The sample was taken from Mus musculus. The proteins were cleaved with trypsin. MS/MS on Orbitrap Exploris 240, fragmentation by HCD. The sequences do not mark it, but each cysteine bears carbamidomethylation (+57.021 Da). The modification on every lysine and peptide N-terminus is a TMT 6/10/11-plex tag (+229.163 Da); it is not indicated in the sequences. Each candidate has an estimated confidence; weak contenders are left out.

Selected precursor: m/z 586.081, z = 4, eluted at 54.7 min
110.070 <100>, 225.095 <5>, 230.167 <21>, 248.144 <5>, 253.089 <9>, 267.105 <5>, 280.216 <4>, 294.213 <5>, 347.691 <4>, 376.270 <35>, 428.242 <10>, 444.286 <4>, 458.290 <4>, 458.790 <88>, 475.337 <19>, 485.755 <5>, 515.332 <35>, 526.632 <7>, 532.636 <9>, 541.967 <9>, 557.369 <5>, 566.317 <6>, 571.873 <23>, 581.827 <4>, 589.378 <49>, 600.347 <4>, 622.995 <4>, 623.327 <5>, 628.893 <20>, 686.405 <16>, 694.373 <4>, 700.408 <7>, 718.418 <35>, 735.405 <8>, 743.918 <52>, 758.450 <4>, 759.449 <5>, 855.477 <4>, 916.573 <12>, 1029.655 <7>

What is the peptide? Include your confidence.
KLTDIINN[Deamidated]DHENVK (prob. 0.95); or KLTDIIN[Deamidated]NDHENVK (prob. 0.05)

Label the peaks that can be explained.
{"Imm-H": 110.07, "b4++": 458.79, "b9++": 743.92, "y3": 589.38, "y4": 718.42, "y1": 376.27, "b5++": 515.33, "b6++": 571.87, "whole tag": 230.17, "b7++": 628.89, "y2": 475.34, "b8++": 686.41, "b4": 916.57, "y5++": 428.24, "int DH": 253.09, "b10+++": 541.97, "b9-NH3++": 735.41, "y4-H2O": 700.41, "b5": 1029.66, "y6++": 485.76, "b1++": 294.21, "b12+++ isotope": 623.33, "int DH-CO": 225.10, "int HE": 267.11, "parent-NH3++++": 581.83, "b12+++": 623.00, "y5": 855.48}

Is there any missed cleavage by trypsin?
1 skipped, after K1.

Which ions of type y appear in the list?
y1, y2, y3, y4, y5 and y6.

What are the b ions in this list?
b1, b4, b5, b6, b7, b8, b9, b10 and b12.